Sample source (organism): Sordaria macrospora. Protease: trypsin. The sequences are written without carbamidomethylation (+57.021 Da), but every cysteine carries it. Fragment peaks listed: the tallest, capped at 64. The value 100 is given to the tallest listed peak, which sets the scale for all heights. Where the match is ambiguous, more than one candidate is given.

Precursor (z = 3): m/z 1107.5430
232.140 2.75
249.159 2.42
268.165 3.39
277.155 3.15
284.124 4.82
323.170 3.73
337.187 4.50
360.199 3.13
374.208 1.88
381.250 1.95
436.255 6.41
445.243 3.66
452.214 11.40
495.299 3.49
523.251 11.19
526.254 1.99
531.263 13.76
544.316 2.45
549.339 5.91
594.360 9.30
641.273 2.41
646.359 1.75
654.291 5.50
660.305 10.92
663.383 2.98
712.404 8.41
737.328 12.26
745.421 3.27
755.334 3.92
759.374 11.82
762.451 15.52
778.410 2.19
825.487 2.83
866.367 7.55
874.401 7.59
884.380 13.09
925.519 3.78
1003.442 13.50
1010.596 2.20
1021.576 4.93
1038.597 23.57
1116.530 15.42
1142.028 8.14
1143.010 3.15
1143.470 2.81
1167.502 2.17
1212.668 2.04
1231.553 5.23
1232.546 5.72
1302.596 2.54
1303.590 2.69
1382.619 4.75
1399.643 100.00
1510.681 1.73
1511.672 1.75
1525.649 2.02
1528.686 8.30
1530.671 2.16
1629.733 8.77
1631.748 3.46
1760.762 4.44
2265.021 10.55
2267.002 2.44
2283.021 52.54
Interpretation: YLPAPAVLNVPPQEAMTEPADLEDVEGNGAGR
Posterior probability: 99%
Monoisotopic mass: 3319.6031 Da
Explained intensity: 79%
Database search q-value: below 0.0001
From protein: Mitochondrial protein import protein MAS5 (SMACR_00364, A0A8S8ZR98)
Residues: 360-391
Organism: Sordaria macrospora
Peaks accounted for:
1399.643 → y14
2283.021 → y22
1038.597 → b10
1116.530 → y11
531.263 → y6
1003.442 → y10
759.374 → y8
452.214 → internal-PPQE
523.251 → internal-PPQEA
660.305 → y7
2265.021 → y22-H2O
594.360 → internal-PAVLNV
1629.733 → y16
712.404 → b7
1528.686 → y15
874.401 → y9
436.255 → internal-PAPAV
549.339 → internal-PAPAVL
654.291 → internal-PPQEAM
1231.553 → y12
1021.576 → b10-NH3
284.124 → internal-PAD
1382.619 → y14-NH3
337.187 → internal-PAPA
1760.762 → y17
323.170 → internal-PPQ
445.243 → b4
268.165 → internal-PAV
277.155 → b2
360.199 → y4
825.487 → b8
232.140 → y2
1303.590 → y13 isotope
1302.596 → y13
249.159 → a2
641.273 → internal-PADLED
1010.596 → a10
526.254 → internal-PADLE
381.250 → internal-PAVL
374.208 → b3
1511.672 → y15-NH3
1510.681 → y15-H2O